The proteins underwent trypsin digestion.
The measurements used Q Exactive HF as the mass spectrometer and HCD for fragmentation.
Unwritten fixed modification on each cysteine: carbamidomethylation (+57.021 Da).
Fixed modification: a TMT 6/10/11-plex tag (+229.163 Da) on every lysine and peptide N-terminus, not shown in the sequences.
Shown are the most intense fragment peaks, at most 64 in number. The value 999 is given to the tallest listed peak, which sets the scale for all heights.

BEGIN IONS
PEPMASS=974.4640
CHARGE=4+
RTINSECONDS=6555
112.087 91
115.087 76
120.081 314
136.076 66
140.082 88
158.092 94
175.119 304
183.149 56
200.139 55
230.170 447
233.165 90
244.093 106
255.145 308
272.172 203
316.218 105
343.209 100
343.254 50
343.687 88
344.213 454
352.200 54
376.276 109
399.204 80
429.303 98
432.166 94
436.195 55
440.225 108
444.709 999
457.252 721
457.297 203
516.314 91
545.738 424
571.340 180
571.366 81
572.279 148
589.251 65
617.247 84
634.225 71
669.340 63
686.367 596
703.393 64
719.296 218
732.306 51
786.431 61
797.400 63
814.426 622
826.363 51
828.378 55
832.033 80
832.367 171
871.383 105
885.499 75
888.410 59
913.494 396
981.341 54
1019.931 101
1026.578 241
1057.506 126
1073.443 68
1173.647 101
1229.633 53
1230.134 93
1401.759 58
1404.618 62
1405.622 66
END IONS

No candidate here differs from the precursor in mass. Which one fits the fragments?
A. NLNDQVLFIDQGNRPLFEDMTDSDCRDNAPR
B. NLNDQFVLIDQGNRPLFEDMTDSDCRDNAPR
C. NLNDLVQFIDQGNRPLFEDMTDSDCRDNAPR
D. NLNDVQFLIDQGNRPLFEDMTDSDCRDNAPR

A
How many b and y ions does each candidate match? 21 for A, 19 for B, 19 for C and 19 for D.

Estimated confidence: 99%
Ion assignments:
175.119: y1
272.172: y2
343.209: y3
457.252: y4
572.279: y5
888.410: y7
444.709: y7^2
545.738: y9^2
719.296: y12^2
1019.931: y17^2
832.033: y21^3
344.213: b1
457.297: b2
571.340: b3
686.367: b4
814.426: b5
913.494: b6
1026.578: b7
1173.647: b8
1401.759: b10
1229.633: b19^2
158.092: y1-NH3
255.145: y2-NH3
440.225: y4-NH3
871.383: y7-NH3
436.195: y7-NH3^2
1073.443: y9-NH3
669.340: b4-NH3
797.400: b5-NH3
316.218: a1
429.303: a2
786.431: a5
885.499: a6
244.093: int. DQ
432.166: int. DCR
112.087: Imm-R-NH3
120.081: Imm-F
230.170: tag ion
832.367: y21^3 iso1
1230.134: b19^2 iso1